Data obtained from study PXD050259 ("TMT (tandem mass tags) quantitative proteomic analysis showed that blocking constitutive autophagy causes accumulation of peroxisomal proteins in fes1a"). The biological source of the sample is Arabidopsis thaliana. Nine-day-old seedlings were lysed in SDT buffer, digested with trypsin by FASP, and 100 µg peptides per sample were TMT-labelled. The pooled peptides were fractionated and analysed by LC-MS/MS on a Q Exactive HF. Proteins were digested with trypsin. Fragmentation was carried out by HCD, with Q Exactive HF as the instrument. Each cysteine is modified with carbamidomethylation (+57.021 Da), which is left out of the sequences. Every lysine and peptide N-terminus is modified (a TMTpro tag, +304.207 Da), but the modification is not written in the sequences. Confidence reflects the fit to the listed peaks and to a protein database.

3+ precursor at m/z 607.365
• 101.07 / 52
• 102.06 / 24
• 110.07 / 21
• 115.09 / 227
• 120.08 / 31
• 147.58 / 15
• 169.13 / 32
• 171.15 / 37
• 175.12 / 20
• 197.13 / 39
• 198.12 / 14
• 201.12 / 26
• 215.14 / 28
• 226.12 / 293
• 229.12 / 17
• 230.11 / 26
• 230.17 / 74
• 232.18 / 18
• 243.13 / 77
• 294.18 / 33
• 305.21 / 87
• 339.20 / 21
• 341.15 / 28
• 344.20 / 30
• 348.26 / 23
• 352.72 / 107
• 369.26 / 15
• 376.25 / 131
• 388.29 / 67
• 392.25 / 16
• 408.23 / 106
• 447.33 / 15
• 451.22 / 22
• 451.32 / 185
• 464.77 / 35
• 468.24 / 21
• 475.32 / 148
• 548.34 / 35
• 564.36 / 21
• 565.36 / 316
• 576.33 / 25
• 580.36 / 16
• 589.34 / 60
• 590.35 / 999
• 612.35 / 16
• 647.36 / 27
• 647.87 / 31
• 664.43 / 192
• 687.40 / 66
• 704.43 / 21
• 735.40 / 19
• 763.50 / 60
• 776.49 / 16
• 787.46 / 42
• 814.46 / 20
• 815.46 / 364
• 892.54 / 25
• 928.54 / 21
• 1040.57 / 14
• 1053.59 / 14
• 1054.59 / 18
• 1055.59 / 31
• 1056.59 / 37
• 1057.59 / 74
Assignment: AVDPQLEVVNK
P(correct): 0.99
Modified residues: only the fixed ones
Chemical formula: C69[13C]14H140N16[15N]4O24
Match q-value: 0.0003
Matched peaks: 451.32 y1, 565.36 y2, 664.43 y3, 763.50 y4, 892.54 y5, 376.25 b1, 475.32 b2, 590.35 b3, 687.40 b4, 815.46 b5, 928.54 b6, 1057.59 b7, 548.34 y2-NH3, 1040.57 b7-NH3, 348.26 a1, 447.33 a2, 787.46 a5, 198.12 PQ-CO internal, 201.12 EV-CO internal, 215.14 LE-CO internal, 226.12 PQ internal, 229.12 EV internal, 243.13 LE internal, 339.20 PQL internal, 341.15 DPQ internal, 468.24 PQLE internal, 101.07 imm(Q), 102.06 imm(E), 305.21 whole tag